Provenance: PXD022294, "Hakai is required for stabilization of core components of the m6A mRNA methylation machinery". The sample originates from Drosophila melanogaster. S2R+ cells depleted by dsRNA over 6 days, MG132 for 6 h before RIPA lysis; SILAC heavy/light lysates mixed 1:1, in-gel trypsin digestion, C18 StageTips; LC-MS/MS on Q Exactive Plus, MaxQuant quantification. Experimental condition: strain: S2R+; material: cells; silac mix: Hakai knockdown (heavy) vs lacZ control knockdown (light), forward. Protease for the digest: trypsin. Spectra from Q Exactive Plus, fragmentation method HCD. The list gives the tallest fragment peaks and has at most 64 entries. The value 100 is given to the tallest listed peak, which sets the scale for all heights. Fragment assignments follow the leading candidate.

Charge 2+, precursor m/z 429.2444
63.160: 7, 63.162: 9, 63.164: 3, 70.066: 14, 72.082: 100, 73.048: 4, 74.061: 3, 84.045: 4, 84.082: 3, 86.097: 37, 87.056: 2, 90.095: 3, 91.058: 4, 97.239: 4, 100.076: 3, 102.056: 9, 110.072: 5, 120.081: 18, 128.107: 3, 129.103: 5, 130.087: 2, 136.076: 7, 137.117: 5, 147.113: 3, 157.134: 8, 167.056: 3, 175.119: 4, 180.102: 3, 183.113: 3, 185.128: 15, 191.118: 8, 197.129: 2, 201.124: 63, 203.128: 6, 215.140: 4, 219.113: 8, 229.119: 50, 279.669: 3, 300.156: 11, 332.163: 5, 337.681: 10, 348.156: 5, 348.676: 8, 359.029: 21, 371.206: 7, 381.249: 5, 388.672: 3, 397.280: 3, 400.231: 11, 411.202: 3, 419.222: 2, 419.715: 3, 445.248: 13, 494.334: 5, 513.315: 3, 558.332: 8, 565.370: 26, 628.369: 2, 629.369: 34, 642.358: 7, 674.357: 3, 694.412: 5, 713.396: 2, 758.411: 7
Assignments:
72.082: immonium V
84.045: immonium E-H2O
86.097: immonium L/I
102.056: immonium E
185.128: y1+
201.124: a2+
229.119: b2+
279.669: y4++
300.156: b3+
332.163: y2+
381.249: y3-CH4SO+
445.248: y3+
494.334: y4-CH4SO+
558.332: y4+
565.370: y5-CH4SO+
629.369: y5+
694.412: y6-CH4SO+
758.411: y6+
Sequence: VEALLM[+15.9949]R[+10.0083], probability 0.99
PTMs: oxidation on M6 and a heavy SILAC label on R7
Explained intensity: 61%
Bonds covered: 6 of 6
Protein match: RE66761p (Tom70, Q8MT29)
Residues: 296-302
Organism: Drosophila melanogaster
Measured neutral mass: 856.474 Da
Order not shown by the fragments: none